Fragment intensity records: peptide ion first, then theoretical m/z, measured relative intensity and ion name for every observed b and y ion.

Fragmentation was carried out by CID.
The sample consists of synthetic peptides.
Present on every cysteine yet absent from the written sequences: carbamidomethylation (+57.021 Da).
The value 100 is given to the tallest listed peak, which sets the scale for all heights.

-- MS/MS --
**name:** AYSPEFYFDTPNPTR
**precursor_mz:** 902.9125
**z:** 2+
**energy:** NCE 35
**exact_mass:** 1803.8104
Peak,Mass,rel_int,annotation
1,742.346,100,y12^2
2,785.862,62,y13^2
3,584.315,31,y5
4,947.458,27,y8
5,1110.521,25,y9
6,685.363,22,y6
7,800.390,17,y7
8,858.367,13,b7
9,1257.590,12,y10
10,1221.510,12,b10
11,1120.462,10,b9
12,1483.685,10,y12
13,695.304,9,b6
14,1005.435,7,b8
15,1432.606,4,b12
16,373.219,4,y3
17,1570.717,3,y13
18,1386.632,2,y11
19,322.140,2,b3
20,548.235,2,b5
21,1630.706,2,b14
22,867.394,1,y14^2
23,487.262,1,y4
24,629.299,1,y10^2
25,693.820,1,y11^2
26,1318.563,1,b11
27,419.193,1,b4
28,1529.658,1,b13
29,555.764,1,y9^2
30,276.167,1,y2

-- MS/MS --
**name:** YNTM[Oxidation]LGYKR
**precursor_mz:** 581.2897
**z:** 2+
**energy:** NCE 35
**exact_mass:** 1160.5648
Peak,Mass,rel_int,annotation
1,523.299,100,y4
2,442.737,97,y7^2
3,884.466,70,y7
4,636.383,60,y5
5,499.758,57,y8^2
6,278.114,40,b2
7,783.418,39,y6
8,466.277,26,y3
9,987.460,24,b8
10,303.214,19,y2
11,379.161,16,b3
12,526.197,16,b4
13,859.365,15,b7
14,175.119,14,y1
15,494.234,9,b8^2
16,639.281,9,b5
17,262.153,6,y4^2
18,696.302,5,b6
19,998.509,4,y8

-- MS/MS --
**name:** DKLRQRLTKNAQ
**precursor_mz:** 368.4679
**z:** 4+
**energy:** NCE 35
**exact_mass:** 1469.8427
Peak,Mass,rel_int,annotation
1,455.783,100,b7^2
2,409.914,65,y10^3
3,357.213,41,b3
4,442.265,38,b11^3
5,452.613,19,y11^3
6,337.695,14,y6^2
7,337.873,14,b8^3
8,418.586,11,b10^3
9,479.775,8,y8^2
10,561.299,8,y5
11,147.076,8,y1
12,570.354,7,b9^2
13,320.186,5,y8^3
14,380.572,5,b9^3
15,321.190,5,b5^2
16,415.746,3,y7^2
17,506.307,3,b8^2
18,627.375,2,b10^2
19,399.241,2,b6^2
20,372.220,1,y9^3
21,304.191,1,b7^3
22,257.161,1,b4^2
23,218.114,1,y2
24,244.129,1,b2
25,266.496,1,b6^3
26,513.314,1,b4
27,674.383,1,y6
28,281.153,1,y5^2
29,557.826,1,y9^2
30,641.373,1,b5
31,214.462,1,b5^3
32,614.368,1,y10^2
33,179.110,1,b3^2
34,910.558,1,b7
35,830.484,1,y7

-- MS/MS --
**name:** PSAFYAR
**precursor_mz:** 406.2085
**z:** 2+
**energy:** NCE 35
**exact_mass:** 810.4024
Peak,Mass,rel_int,annotation
1,627.325,100,y5
2,714.357,72,y6
3,556.288,45,y4
4,185.092,26,b2
5,256.129,11,b3
6,246.156,6,y2
7,175.119,6,y1
8,566.261,2,b5
9,637.298,2,b6
10,409.219,2,y3
11,314.166,1,y5^2
12,278.648,1,y4^2

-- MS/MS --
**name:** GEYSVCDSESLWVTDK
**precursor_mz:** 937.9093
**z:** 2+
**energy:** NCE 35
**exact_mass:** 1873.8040
Peak,Mass,rel_int,annotation
1,1339.583,100,y11
2,648.335,68,y5
3,844.877,57,y14^2
4,462.256,39,y4
5,1179.553,36,y10
6,848.451,32,y7
7,363.187,31,y3
8,1064.526,24,y9
9,1512.631,21,b13
10,1413.563,21,b12
11,1227.483,20,b11
12,1525.684,15,y13
13,761.419,15,y6
14,977.494,14,y8
15,1438.652,12,y12
16,536.235,10,b5
17,1027.367,10,b9
18,811.293,10,b7
19,898.325,6,b8
20,763.346,6,y13^2
21,1114.399,5,b10
22,696.266,5,b6
23,1728.706,5,b15
24,350.135,4,b3
25,1613.679,4,b14
26,437.167,3,b4
27,670.295,3,y11^2
28,489.251,1,y8^2
29,590.280,1,y10^2
30,262.140,1,y2
31,1688.747,1,y14

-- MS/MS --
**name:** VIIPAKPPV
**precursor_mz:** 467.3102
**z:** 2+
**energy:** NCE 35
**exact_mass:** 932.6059
Peak,Mass,rel_int,annotation
1,608.377,100,y6
2,361.234,46,y7^2
3,326.244,43,b3
4,213.160,37,b2
5,721.461,19,y7
6,304.692,13,y6^2
7,408.771,4,b8^2
8,417.776,2,y8^2
9,312.192,2,y3
10,423.297,1,b4
11,440.287,1,y4
12,511.324,1,y5
13,215.139,1,y2
14,622.429,1,b6
15,719.481,1,b7
16,816.534,1,b8
17,494.334,1,b5
18,834.545,1,y8
19,256.166,1,y5^2

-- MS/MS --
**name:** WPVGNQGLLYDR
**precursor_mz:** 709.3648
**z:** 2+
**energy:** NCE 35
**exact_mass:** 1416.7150
Peak,Mass,rel_int,annotation
1,616.325,100,y11^2
2,1035.522,99,y9
3,1134.590,59,y10
4,736.399,47,y6
5,566.293,39,y4
6,383.208,35,b3
7,453.209,31,y3
8,1243.611,26,b11
9,864.457,22,y7
10,1231.643,16,y11
11,679.377,15,y5
12,978.500,13,y8
13,567.799,13,y10^2
14,290.146,12,y2
15,682.331,10,b6
16,554.272,9,b5
17,284.139,8,b2
18,518.265,5,y9^2
19,965.520,4,b9
20,852.436,4,b8
21,1128.584,3,b10
22,440.229,3,b4
23,489.754,1,y8^2
24,739.352,1,b7

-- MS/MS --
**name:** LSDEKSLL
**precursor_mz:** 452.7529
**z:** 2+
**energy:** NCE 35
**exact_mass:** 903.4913
Peak,Mass,rel_int,annotation
1,704.383,100,y6
2,773.404,61,b7
3,791.415,40,y7
4,201.123,32,b2
5,387.206,16,b7^2
6,589.356,12,y5
7,245.186,11,y2
8,132.102,9,y1
9,573.288,8,b5
10,460.313,7,y4
11,660.320,6,b6
12,445.193,6,b4
13,352.695,5,y6^2
14,316.150,5,b3
15,396.211,3,y7^2
16,332.218,3,y3
17,295.181,1,y5^2
18,287.148,1,b5^2

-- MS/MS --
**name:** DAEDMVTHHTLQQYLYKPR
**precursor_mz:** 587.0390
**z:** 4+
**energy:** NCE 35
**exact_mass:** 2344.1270
Peak,Mass,rel_int,annotation
1,639.005,100,y15^3
2,562.181,53,b5
3,562.302,53,y13^3
4,563.330,46,y4
5,723.896,25,y11^2
6,724.346,25,b18^3
7,569.235,24,b10^2
8,753.836,24,b13^2
9,676.414,20,y5
10,595.325,20,y14^3
11,655.367,19,y10^2
12,835.367,18,b14^2
13,842.950,16,y13^2
14,187.071,15,b2
15,528.620,15,y12^3
16,891.909,11,b15^2
17,892.484,11,y14^2
18,744.041,11,y18^3
19,661.250,10,b6
20,431.141,10,b4
21,604.843,9,y9^2
22,482.933,9,y11^3
23,400.267,9,y3
24,316.114,9,b3
25,792.426,8,y12^2
26,548.301,8,y8^2
27,839.477,7,y6
28,689.806,6,b12^2
29,272.172,6,y2
30,518.711,5,b9^2
31,557.247,5,b14^3
32,420.242,4,y6^2
33,338.711,4,y5^2
34,967.536,4,y7
35,282.169,4,y4^2
36,484.272,3,y7^2
37,437.247,3,y10^3
38,625.777,3,b11^2
39,502.893,2,b13^3
40,958.004,2,y15^2
41,973.441,2,b16^2
42,417.521,2,b11^3
43,762.297,2,b7
44,691.995,1,b17^3
45,450.182,1,b8^2
46,899.356,1,b8
47,226.143,1,y5^3
48,460.207,1,b12^3
49,346.143,1,b9^3
50,1095.595,1,y8
51,1036.415,1,b9
52,175.119,1,y1
53,403.564,1,y9^3
54,1037.489,1,b17^2
55,323.184,1,y7^3
56,365.870,1,y8^3
57,1208.679,1,y9
58,1309.726,1,y10